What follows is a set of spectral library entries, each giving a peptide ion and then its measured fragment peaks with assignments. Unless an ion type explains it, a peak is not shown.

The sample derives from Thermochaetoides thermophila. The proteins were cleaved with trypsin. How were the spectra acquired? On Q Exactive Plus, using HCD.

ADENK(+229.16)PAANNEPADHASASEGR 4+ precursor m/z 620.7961
110.071 17 H immonium
141.102 16 int(PA-CO)
159.076 12 a_2
169.097 23 int(PA)
175.119 7 y_1
187.071 25 b_2
217.082 8 int(SE)
226.082 14 int(EN-H2O)
227.103 7 int(EP)
229.093 11 int(NN)
230.170 100 tag ion
232.140 14 y_2
240.134 13 int(PAA)
244.093 10 int(EN)
245.077 9 int(DE)
354.177 7 int(PAAN)
358.135 7 int(NNE)
394.210 16 b_5²⁺
407.694 8 y_8²⁺
444.315 6 int(NK(+229.16)-CO)
448.215 10 y_4
472.308 31 int(NK(+229.16))
519.253 16 y_5
549.252 42 y_11²⁺
583.342 8 int(ENK(+229.16)-H2O)
597.262 12 int(PAANNE)
601.352 18 int(ENK(+229.16))
604.769 10 y_12-H2O²⁺
606.284 35 y_6
677.321 38 y_7
716.380 8 int(DENK(+229.16))
727.816 8 y_14²⁺
759.420 16 a_5
763.338 12 y_15²⁺
787.416 25 b_5
790.343 8 y_16-NH3²⁺
798.858 8 y_16²⁺
814.379 45 y_8
838.378 7 y_17-H2O²⁺
838.869 10 y_17-NH3²⁺
847.379 20 y_17²⁺
929.409 15 y_9
1000.445 12 y_10
1079.484 8 y_11-H2O
1080.477 9 y_11-NH3
1097.496 90 y_11
1226.541 8 y_12
Match probability: 99%

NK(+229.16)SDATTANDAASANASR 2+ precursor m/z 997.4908
175.119 19 y_1
230.170 33 tag ion
262.150 6 y_2
333.187 5 y_3
430.204 5 y_4-NH3
444.314 7 a_2
447.233 4 y_4
472.308 19 b_2
518.267 5 y_5
559.341 11 b_3
605.300 8 y_6
674.367 67 b_4
676.337 8 y_7
745.402 11 b_5
747.375 89 y_8
846.457 16 b_6
940.474 17 y_17²⁺
947.500 9 b_7
988.487 51 precursor-H2O²⁺
988.981 100 precursor-NH3²⁺
1018.540 6 b_8
1047.479 5 y_11
1148.530 11 y_12
1230.591 4 b_10-NH3
1247.611 35 b_10
1249.580 14 y_13
1303.599 5 y_14-NH3
1320.611 53 y_14
1389.662 8 b_12
1435.635 9 y_15
1522.677 14 y_16
Match probability: 99%